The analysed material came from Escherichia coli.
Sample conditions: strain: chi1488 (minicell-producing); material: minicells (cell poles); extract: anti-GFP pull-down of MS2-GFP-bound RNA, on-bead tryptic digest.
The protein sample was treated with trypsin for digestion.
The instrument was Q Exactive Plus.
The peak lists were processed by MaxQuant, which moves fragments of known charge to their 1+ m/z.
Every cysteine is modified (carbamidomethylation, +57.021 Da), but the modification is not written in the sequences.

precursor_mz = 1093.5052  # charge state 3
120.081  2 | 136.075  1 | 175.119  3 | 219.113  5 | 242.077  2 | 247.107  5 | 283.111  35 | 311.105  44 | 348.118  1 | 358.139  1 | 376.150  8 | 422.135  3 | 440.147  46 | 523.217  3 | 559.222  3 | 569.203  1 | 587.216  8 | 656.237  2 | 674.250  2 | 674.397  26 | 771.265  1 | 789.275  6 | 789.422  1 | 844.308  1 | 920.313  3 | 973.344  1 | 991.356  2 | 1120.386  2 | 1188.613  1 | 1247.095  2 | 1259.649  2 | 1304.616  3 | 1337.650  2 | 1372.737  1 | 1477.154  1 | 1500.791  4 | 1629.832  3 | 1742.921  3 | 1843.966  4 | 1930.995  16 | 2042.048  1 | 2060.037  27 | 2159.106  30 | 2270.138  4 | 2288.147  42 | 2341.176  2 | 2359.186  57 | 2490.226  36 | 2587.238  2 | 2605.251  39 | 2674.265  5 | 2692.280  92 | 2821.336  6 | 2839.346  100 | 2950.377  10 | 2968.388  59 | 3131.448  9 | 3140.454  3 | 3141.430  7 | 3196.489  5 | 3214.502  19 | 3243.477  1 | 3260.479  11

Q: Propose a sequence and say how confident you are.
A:
  M(ox)YEFSDMAEVESTLEQLANREDGPFVVR | confident

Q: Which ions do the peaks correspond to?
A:
120.081	Imm-F
136.075	Imm-Y
175.119	y1
247.107	b2-CH4SO
283.111	a2
311.105	b2
376.150	b3-CH4SO
422.135	b3-H2O
440.147	b3
523.217	b4-CH4SO
559.222	a4
569.203	b4-H2O
587.216	b4
656.237	b5-H2O
674.250	b5
674.397	y6
771.265	b6-H2O
789.275	b6
789.422	y7
920.313	b7
973.344	b8-H2O
991.356	b8
1120.386	b9
1188.613	y10
1259.649	y11
1337.650	y24-H2O^2
1372.737	y12
1500.791	y13
1629.832	y14
1742.921	y15
1843.966	y16
1930.995	y17
2060.037	y18
2159.106	y19
2270.138	y20-H2O
2288.147	y20
2341.176	y21-H2O
2359.186	y21
2490.226	y22
2587.238	y23-H2O
2605.251	y23
2674.265	y24-H2O
2692.280	y24
2821.336	y25-H2O
2839.346	y25
2950.377	y26-H2O
2968.388	y26
3131.448	y27

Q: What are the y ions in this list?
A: y1, y6, y7, y10, y11, y12, y13, y14, y15, y16, y17, y18, y19, y20, y21, y22, y23, y24, y25, y26 and y27.

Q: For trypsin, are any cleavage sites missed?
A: Missed cleavage count: 1; located after R20.

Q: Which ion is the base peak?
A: The peak at m/z 2839.346 is assigned to y25, which represents the last 25 residues (FSDMAEVESTLEQLANREDGPFVVR), charge 1+.